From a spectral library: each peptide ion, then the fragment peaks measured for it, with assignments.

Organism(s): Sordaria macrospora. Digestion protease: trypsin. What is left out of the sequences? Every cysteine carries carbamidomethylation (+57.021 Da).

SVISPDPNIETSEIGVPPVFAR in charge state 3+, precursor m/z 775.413
[
175.12;3 [y1]
187.11;10 [b2]
201.12;5 [internal-IS]
212.10;3 [internal-PN]
300.12;2 [internal-SPD]
300.19;6 [b3]
387.22;6 [b4]
393.22;2 [y3]
454.23;2 [internal-PNIE]
537.27;4 [internal-PDPNI]
589.35;14 [y5]
624.30;3
626.36;2
666.31;3 [internal-PDPNIE]
669.38;5 [y6-NH3]
686.40;100 [y6]
753.34;3
785.47;9 [y7]
810.40;3 [b8]
842.49;50 [y8]
854.38;2
923.49;5 [b9]
955.57;11 [y9]
965.42;3
983.43;3
1052.51;3 [b10]
1053.48;2
1070.47;2
1084.61;3 [y10]
1153.55;2 [b11]
1154.54;2
1171.64;3 [y11]
1241.58;2
1265.59;2
1272.69;2 [y12]
1351.62;3 [b13-H2O]
1369.64;3 [b13]
1370.65;3 [b13 M+1]
1402.71;2
1540.74;2
]
Confidence: very high, 99%

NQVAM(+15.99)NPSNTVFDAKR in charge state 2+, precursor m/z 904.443
[
132.08;14
175.12;19 [y1]
226.08;23 [b2-NH3]
243.11;97 [b2]
325.15;10 [b3-NH3]
342.18;57 [b3]
374.25;29 [y3]
396.19;9 [b4-NH3]
413.21;22 [b4]
489.28;12 [y4]
543.22;6 [b5-NH3]
560.25;10 [b5]
636.35;20 [y5]
657.26;5 [b6-NH3]
674.29;8 [b6]
734.36;5
735.41;8 [y6]
783.90;7
836.46;11 [y7]
872.94;12
896.43;6
950.50;8 [y8]
1037.54;9 [y9]
1117.57;15 [y10-NH3]
1134.59;100 [y10]
1136.58;8
1231.60;6 [y11-NH3]
1232.62;8
1248.63;40 [y11]
1331.66;17 [y12-CH4SO]
1332.67;18 [y12-CH4SO M+1]
1395.66;8 [y12]
1396.67;26
1402.72;10
1403.71;43
1450.65;6
1466.72;11
1467.70;44
1502.80;9
1566.77;13
]
Confidence: very high, 99%

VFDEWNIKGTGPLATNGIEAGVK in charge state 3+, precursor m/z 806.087
[
175.12;8
185.17;17
219.15;44 [a2]
247.14;14 [b2]
288.12;33
362.17;11 [b3]
373.21;12
374.24;9 [y4]
389.22;9
401.20;18
482.26;9
503.28;11 [y5]
636.35;11
673.39;16 [y7]
749.43;11
757.41;8
787.43;23 [y8]
797.40;11
798.47;13
820.47;21
880.46;24
888.48;40 [y9]
935.51;10
949.51;35
959.52;34 [y10]
994.49;9
995.51;16
996.46;10
1086.06;15 [b21 2+]
1112.57;100
1123.52;9
1124.53;17
1159.60;12
1169.62;11
1201.64;15
1211.64;37
1218.65;14
1226.65;11 [y13]
1384.75;14 [y15]
1385.72;14
]
Confidence: very high, 99%

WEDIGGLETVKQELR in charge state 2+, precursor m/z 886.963
[
130.07;9
136.08;7
159.09;34 [Imm-W]
175.12;11 [y1]
216.10;12
230.08;33
288.13;9 [a2]
288.20;26 [y2]
299.10;9
316.13;28 [b2]
377.15;7
396.12;8
414.13;35
417.25;8 [y3]
431.16;59 [b3]
516.24;11
545.31;17 [y4]
562.26;9
615.85;15
671.89;8 [y12 2+]
672.39;40
729.90;32
772.48;10 [y6]
773.47;8
794.42;11
873.52;28 [y7]
878.46;10 [parent-NH3 2+]
878.95;29
1002.56;38 [y8]
1115.65;13 [y9]
1148.51;7
1172.66;27 [y10]
1205.53;14
1229.69;100 [y11]
1342.79;7 [y12]
1343.78;21
1457.81;9 [y13]
1458.80;38
1587.83;7
1737.87;19
]
Confidence: very high, 99%